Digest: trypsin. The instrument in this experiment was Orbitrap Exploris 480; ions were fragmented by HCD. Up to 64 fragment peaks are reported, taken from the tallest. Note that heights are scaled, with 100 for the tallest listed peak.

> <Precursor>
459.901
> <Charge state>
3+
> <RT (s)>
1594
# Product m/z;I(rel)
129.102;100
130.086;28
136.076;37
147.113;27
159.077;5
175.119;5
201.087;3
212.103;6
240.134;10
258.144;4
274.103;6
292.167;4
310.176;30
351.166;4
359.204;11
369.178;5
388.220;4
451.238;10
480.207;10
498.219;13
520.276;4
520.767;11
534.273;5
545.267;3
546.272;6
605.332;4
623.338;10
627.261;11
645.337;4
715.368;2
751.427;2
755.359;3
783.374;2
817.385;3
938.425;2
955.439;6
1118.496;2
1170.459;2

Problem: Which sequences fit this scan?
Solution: (-17.03)-QEKEEKEAIYK, secure, 99%

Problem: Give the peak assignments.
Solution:
129.102,y1-H2O
130.086,y1-NH3
136.076,Y immonium
147.113,y1
201.087,internal EA
240.134,internal EK-H2O
258.144,internal EK
292.167,y2-H2O
310.176,y2
351.166,b3-H2O
369.178,b3
480.207,b4-H2O
498.219,b4
605.332,y5-H2O
623.338,y5
627.261,b5
751.427,y6
755.359,b6
955.439,b8

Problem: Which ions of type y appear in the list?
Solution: y1, y2, y5 and y6.

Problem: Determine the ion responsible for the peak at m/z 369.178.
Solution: The ion b3 accounts for m/z 369.178: the first 3 residues (QEK), charge 1+.